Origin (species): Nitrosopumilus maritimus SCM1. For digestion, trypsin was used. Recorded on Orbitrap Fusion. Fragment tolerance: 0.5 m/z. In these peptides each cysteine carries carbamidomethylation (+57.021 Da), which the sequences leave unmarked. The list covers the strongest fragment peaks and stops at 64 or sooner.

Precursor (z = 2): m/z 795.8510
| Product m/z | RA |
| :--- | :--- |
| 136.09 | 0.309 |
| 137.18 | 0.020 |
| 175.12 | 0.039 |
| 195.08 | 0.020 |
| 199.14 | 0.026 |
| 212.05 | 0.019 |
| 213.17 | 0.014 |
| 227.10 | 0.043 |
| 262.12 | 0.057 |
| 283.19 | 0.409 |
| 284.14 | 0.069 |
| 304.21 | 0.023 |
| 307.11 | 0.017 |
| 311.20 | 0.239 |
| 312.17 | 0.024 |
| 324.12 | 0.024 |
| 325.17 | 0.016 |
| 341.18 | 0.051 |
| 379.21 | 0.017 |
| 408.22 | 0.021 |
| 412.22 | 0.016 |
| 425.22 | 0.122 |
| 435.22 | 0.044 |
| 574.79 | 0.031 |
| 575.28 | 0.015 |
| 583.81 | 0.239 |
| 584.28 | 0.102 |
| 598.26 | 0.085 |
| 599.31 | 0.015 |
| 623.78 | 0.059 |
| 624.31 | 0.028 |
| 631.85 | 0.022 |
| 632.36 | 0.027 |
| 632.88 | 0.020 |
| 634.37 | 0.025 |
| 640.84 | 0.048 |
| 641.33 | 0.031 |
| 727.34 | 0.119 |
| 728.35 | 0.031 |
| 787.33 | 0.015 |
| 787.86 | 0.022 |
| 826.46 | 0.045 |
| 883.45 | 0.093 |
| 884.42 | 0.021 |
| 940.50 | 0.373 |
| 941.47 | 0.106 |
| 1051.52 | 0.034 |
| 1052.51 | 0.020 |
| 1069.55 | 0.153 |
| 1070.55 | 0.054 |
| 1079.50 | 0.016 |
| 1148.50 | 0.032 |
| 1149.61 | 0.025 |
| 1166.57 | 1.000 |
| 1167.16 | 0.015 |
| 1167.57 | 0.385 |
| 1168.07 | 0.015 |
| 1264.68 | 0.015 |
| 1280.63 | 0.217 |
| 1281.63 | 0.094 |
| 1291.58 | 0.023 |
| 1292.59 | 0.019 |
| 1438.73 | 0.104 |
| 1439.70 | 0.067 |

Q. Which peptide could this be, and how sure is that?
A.
1. YFNPEGGVEYMER: firm, 99%

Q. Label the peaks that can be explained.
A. {"175.12": "y(1) +R", "304.21": "y(2) +E", "435.22": "y(3) +M", "598.26": "y(4) +Y", "727.34": "y(5) +E", "826.46": "y(6) +V", "883.45": "y(7) +G", "940.50": "y(8) +G", "1069.55": "y(9) +E", "1166.57": "y(10) +P", "583.81": "y(10)(2+)", "1280.63": "y(11) +N", "640.84": "y(11)(2+)", "311.20": "b(2) +YF", "425.22": "b(3) +N", "1051.52": "y(9)-H2O", "1148.50": "y(10)-H2O", "574.79": "y(10)-H2O(2+)", "631.85": "y(11)-H2O(2+)", "408.22": "b(3)-NH3", "634.37": "b(5)-NH3", "283.19": "a(2)", "599.31": "y(4) iso1", "728.35": "y(5) iso1", "884.42": "y(7) iso1", "941.47": "y(8) iso1", "1070.55": "y(9) iso1", "1281.63": "y(11) iso1"}